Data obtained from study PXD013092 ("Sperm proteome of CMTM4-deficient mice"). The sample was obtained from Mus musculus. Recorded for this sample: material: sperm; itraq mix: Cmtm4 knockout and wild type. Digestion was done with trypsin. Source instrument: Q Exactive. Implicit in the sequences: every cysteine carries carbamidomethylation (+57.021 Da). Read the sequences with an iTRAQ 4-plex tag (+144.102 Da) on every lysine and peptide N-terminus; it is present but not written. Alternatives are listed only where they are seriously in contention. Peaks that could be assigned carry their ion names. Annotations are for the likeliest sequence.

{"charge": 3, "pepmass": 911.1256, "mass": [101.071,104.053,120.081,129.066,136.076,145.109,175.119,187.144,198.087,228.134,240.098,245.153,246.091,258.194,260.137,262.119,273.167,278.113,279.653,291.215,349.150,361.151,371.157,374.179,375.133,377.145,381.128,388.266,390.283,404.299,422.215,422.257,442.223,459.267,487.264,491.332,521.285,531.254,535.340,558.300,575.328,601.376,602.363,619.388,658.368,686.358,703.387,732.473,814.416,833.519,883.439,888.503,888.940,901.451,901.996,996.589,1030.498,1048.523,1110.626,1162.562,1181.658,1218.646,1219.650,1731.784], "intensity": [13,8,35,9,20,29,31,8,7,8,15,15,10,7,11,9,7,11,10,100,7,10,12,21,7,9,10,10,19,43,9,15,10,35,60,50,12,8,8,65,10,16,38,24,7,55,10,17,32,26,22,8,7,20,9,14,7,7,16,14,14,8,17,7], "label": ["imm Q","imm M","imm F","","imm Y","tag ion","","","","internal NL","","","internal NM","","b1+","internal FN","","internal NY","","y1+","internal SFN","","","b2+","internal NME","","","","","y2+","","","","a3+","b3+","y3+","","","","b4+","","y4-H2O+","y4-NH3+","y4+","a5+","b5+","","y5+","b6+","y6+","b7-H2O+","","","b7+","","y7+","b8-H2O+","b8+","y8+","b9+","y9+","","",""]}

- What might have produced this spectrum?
  DNLAQQSFNMEQANYTIQSLK (99%)

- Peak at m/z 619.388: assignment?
  Ion y4+ is the peak at m/z 619.388: the last 4 residues (QSLK), charge 1+.

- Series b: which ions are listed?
  b1, b2, b3, b4, b5, b6, b7, b8 and b9.